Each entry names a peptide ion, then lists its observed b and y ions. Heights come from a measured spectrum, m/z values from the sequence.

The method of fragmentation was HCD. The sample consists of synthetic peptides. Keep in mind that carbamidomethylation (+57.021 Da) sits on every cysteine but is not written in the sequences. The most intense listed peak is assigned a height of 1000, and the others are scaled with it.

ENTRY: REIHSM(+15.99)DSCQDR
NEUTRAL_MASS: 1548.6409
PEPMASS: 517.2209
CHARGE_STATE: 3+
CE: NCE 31
"peak_mz","Relative","assignment"
"175.119","533","y1"
"268.651","1000","b4^2"
"286.151","200","b2"
"290.146","67","y2"
"312.167","733","b5^2"
"385.684","267","b6^2"
"399.235","467","b3"
"418.204","200","y3"
"443.198","333","b7^2"
"486.714","133","b8^2"
"507.684","200","y8^2"
"536.294","933","b4"
"578.235","400","y4"
"623.326","67","b5"
"665.267","733","y5"
"688.272","133","b11^2"
"780.294","933","y6"
"927.329","133","y7"
"1014.362","133","y8"
END

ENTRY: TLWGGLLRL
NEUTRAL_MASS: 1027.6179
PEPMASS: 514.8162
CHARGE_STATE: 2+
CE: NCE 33
"peak_mz","Relative","assignment"
"215.139","150","b2"
"288.203","30","y2"
"401.218","10","b3"
"401.287","50","y3"
"407.750","30","y7^2"
"458.240","20","b4"
"514.371","40","y4"
"571.393","150","y5"
"628.414","740","y6"
"814.493","1000","y7"
"927.577","10","y8"
END

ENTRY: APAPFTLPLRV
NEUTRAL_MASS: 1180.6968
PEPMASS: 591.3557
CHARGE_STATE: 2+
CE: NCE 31
"peak_mz","Relative","assignment"
"169.097","590","b2"
"240.134","260","b3"
"337.187","20","b4"
"471.792","640","y8^2"
"484.324","400","y4"
"507.311","120","y9^2"
"555.837","90","y10^2"
"597.408","190","y5"
"698.456","460","y6"
"845.524","310","y7"
"942.577","1000","y8"
"1013.614","550","y9"
"1110.667","20","y10"
END

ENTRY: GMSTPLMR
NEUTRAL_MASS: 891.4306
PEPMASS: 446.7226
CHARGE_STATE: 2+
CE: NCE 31
"peak_mz","Relative","assignment"
"175.119","130","y1"
"189.069","210","b2"
"258.652","240","y4^2"
"276.101","30","b3"
"306.159","50","y2"
"419.243","80","y3"
"516.296","910","y4"
"617.344","170","y5"
"704.376","1000","y6"
END

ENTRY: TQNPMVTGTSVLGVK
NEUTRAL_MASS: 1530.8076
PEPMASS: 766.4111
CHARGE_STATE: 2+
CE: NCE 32
"peak_mz","Relative","assignment"
"147.113","200","y1"
"230.114","1000","b2"
"303.203","110","y3"
"344.156","240","b3"
"416.287","160","y4"
"515.355","20","y5"
"594.836","100","y12^2"
"602.387","50","y6"
"703.435","30","y7"
"760.456","240","y8"
"861.504","670","y9"
"960.572","350","y10"
"1091.613","100","y11"
"1188.666","610","y12"
"1302.709","200","y13"
END

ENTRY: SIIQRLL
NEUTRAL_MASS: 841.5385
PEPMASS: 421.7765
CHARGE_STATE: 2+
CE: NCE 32
"peak_mz","Relative","assignment"
"132.102","10","y1"
"201.123","130","b2"
"321.719","30","y5^2"
"401.287","80","y3"
"529.346","460","y4"
"598.367","20","b5"
"642.430","1000","y5"
"755.514","10","y6"
END

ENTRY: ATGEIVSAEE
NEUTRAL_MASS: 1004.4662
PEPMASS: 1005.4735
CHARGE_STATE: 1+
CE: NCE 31
"peak_mz","Relative","assignment"
"148.060","50","y1"
"173.092","150","b2"
"230.114","60","b3"
"277.103","140","y2"
"348.140","100","y3"
"359.156","1000","b4"
"435.172","120","y4"
"472.240","710","b5"
"534.241","160","y5"
"571.309","320","b6"
"647.325","70","y6"
"658.341","100","b7"
"729.378","140","b8"
"858.420","70","b9"
END

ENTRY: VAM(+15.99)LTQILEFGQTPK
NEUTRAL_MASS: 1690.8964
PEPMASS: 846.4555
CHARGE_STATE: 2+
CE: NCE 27
"peak_mz","Relative","assignment"
"147.113","40","y1"
"171.113","90","b2"
"244.166","350","y2"
"318.148","620","b3"
"345.213","230","y3"
"431.232","180","b4"
"473.272","40","y4"
"530.293","300","y5"
"532.280","230","b5"
"660.339","200","b6"
"677.362","390","y6"
"761.403","140","y13^2"
"773.423","280","b7"
"796.921","40","y14^2"
"806.404","490","y7"
"886.507","100","b8"
"919.488","1000","y8"
"1015.549","50","b9"
"1032.572","670","y9"
"1160.631","740","y10"
"1162.618","50","b10"
"1261.679","770","y11"
"1374.763","370","y12"
END